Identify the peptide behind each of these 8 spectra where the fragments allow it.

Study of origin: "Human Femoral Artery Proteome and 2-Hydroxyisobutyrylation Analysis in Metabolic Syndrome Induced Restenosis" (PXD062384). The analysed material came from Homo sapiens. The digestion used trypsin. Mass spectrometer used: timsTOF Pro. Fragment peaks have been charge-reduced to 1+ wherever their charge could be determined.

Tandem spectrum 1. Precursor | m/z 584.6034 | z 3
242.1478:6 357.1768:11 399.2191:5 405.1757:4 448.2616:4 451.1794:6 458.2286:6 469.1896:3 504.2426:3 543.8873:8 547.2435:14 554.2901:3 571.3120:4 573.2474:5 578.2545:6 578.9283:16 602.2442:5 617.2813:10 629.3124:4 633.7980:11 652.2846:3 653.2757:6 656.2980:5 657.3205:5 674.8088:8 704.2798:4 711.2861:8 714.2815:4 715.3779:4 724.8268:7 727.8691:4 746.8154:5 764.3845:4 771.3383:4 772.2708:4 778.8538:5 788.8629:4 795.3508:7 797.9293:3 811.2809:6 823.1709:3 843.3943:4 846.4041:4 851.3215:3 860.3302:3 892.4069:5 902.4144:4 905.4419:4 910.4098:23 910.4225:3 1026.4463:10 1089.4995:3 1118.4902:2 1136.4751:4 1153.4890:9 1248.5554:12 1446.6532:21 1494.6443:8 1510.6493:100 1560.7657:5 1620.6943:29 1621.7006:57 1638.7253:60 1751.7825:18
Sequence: none found

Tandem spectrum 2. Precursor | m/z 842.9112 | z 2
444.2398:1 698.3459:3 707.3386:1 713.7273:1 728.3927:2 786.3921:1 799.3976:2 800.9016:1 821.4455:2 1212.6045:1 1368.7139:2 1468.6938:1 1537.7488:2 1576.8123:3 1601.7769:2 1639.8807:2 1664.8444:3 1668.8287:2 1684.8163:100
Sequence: none found

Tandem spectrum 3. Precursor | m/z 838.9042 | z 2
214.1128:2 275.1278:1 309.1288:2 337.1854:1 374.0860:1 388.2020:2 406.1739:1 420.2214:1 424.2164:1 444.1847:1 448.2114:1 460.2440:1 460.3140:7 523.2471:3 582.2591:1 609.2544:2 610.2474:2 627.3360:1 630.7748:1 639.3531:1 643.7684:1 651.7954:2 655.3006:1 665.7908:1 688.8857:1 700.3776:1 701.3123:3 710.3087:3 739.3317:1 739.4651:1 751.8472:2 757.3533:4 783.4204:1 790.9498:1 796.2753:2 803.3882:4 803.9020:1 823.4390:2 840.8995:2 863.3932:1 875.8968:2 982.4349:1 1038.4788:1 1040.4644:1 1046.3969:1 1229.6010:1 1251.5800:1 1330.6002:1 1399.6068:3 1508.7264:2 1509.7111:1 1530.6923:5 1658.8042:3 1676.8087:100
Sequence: APSVANVGSHC(cam)DLSLK and a sodium ion in place of a proton (+21.982 Da), position not fixed by the fragments [0.90]
Source protein: Filamin-A (FLNA, P21333)
Protein's organism: Homo sapiens
Fragment matches: {"precursor": 1676.8087, "y4": 460.3140, "b15": 1530.6923, "y15^2": 803.3882, "y6": 757.3533, "b14-H2O": 1399.6068, "b6-NH3": 523.2471, "y14": 1508.7264, "b12^2": 609.2544, "b13": 1330.6002, "b7": 639.3531, "y6-H2O": 739.3317, "y11": 1251.5800, "b13^2": 665.7908, "y9": 1038.4788, "b4-H2O": 337.1854}

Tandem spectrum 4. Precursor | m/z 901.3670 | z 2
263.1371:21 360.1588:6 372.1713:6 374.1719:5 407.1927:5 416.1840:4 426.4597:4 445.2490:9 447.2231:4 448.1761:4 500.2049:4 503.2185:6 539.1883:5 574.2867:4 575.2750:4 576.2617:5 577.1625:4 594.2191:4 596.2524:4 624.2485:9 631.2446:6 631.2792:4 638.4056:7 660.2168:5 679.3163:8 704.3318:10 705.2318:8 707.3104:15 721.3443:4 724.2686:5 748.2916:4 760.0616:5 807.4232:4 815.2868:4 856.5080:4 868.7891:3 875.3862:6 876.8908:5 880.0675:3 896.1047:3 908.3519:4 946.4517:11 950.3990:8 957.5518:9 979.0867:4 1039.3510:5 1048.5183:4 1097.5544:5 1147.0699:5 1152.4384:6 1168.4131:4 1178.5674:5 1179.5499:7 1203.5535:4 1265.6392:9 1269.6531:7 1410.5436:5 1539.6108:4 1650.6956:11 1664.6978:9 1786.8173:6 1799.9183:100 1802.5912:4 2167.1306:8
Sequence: LEEMGFQDSDGDSQPF [0.85]; or something unlisted [0.15]
Modifications: none
Chemical formula: C76H108N18O31S
Mass error: +2.5 ppm
Intensity explained: 18%
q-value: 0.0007
Source protein: Septin-8 (SEPTIN8, Q92599)
Protein's organism: Homo sapiens
Fragment matches: {"y2": 263.1371, "b6": 707.3104, "a6": 679.3163, "b8": 950.3990, "b4": 503.2185, "b10": 1152.4384, "b3": 372.1713, "y3-NH3": 374.1719, "b14": 1539.6108, "y7-NH3": 748.2916}

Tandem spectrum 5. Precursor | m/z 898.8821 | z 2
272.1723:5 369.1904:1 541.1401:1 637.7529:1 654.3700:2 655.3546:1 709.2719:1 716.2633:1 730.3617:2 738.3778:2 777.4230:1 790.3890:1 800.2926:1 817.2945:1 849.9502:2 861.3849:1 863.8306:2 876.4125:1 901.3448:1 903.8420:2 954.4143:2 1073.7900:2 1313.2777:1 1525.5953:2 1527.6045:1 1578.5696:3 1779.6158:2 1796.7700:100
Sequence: YTTPEDATPEPGEDPR plus a sodium ion in place of a proton (+21.982 Da), site not determined [0.35]; or something unlisted [0.65]
Fragment matches: {"precursor": 1796.7700, "y2": 272.1723, "b14": 1525.5953, "b8": 901.3448, "b7": 800.2926, "y3-H2O": 369.1904}

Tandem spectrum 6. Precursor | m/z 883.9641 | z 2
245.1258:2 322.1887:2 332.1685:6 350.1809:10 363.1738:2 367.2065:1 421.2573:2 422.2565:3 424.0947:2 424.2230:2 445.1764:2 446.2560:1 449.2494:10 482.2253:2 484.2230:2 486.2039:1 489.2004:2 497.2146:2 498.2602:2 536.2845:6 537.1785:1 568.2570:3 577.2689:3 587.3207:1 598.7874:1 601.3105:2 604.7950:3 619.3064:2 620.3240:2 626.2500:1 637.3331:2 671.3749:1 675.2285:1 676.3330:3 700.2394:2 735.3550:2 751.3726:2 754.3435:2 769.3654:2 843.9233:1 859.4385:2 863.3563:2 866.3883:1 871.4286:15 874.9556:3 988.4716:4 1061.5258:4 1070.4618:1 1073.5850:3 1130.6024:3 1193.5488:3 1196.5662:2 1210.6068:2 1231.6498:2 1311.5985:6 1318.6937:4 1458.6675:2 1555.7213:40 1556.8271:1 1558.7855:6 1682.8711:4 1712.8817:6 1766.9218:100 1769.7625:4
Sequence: (+26)-VSHVSTGGGASLELLEGK [0.35]; or something unlisted [0.65]
Fragment matches: {"precursor": 1766.9218, "b3": 350.1809, "b4": 449.2494, "b5": 536.2845, "b3-H2O": 332.1685, "b12-H2O": 1061.5258, "y14": 1318.6937, "y11": 1073.5850, "b13^2": 604.7950, "y12": 1130.6024, "b7-H2O": 676.3330, "precursor-H2O^2": 874.9556, "b6": 637.3331, "a4": 421.2573, "y13": 1231.6498, "a3": 322.1887, "b8": 751.3726, "y4": 446.2560}

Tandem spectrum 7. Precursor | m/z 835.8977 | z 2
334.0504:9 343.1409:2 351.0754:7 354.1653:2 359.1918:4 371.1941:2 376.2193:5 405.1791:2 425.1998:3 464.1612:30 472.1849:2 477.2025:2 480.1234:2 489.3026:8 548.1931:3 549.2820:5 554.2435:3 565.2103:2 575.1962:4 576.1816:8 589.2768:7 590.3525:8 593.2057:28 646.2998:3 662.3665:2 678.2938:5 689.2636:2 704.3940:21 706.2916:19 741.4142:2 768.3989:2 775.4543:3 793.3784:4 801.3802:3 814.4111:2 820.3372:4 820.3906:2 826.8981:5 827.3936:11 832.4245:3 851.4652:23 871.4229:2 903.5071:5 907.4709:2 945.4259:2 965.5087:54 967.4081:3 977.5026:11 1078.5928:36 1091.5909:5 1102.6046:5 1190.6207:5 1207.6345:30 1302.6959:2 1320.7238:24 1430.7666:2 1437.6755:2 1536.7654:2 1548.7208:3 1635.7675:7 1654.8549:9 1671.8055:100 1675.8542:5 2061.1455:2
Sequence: C(cys)QLEINFNTLQTK [0.90]
Modifications: cysteinylation on C1
Chemical formula: C70H115N19O24S2
Mass error: +0.3 ppm
Intensity explained: 62%
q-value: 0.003
Fragment matches: {"y8": 965.5087, "y9": 1078.5928, "y10": 1207.6345, "b3": 464.1612, "b4": 593.2057, "y11": 1320.7238, "y7": 851.4652, "y6": 704.3940, "b5": 706.2916, "precursor-NH3^2": 827.3936, "b2-NH3": 334.0504, "y5": 590.3525, "y4": 489.3026, "b4-NH3": 576.1816, "b2": 351.0754, "precursor-H2O^2": 826.8981, "y10-NH3": 1190.6207, "y3": 376.2193, "a5": 678.2938, "b4-H2O": 575.1962, "b6": 820.3372, "y3-NH3": 359.1918, "b7": 967.4081, "a4": 565.2103, "y12-H2O": 1430.7666, "y11-H2O": 1302.6959, "b5-NH3": 689.2636, "QLE internal": 371.1941}

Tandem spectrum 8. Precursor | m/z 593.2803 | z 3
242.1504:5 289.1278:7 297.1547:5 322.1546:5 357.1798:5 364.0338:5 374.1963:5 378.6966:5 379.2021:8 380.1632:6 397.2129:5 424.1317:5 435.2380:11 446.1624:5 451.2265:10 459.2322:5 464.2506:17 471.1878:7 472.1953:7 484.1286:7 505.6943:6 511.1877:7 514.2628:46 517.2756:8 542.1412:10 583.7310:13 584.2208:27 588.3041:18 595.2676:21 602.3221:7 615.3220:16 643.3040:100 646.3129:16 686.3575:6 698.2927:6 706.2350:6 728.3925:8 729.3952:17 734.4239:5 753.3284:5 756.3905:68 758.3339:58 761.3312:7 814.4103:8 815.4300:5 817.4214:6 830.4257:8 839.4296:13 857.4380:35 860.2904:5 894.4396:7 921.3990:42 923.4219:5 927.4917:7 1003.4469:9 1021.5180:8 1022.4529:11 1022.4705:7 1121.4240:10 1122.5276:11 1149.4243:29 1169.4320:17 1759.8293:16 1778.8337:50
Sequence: LREN(deam)ELTYYC(cam)C(cam)KK [0.98]
Modifications: deamidation on N4, carbamidomethylation on C10 and carbamidomethylation on C11
Chemical formula: C76H120N20O25S2
Mass error: +0.9 ppm
Intensity explained: 46%
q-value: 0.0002
Source protein: CD59 glycoprotein (CD59, P13987)
Protein's organism: Homo sapiens
Fragment matches: {"b5": 643.3040, "b6": 756.3905, "y5": 758.3339, "b4": 514.2628, "y6": 921.3990, "b7": 857.4380, "y4": 595.2676, "b7-H2O": 839.4296, "y3": 435.2380, "y7": 1022.4529, "a6": 728.3925, "b6^2": 378.6966, "b5^2": 322.1546}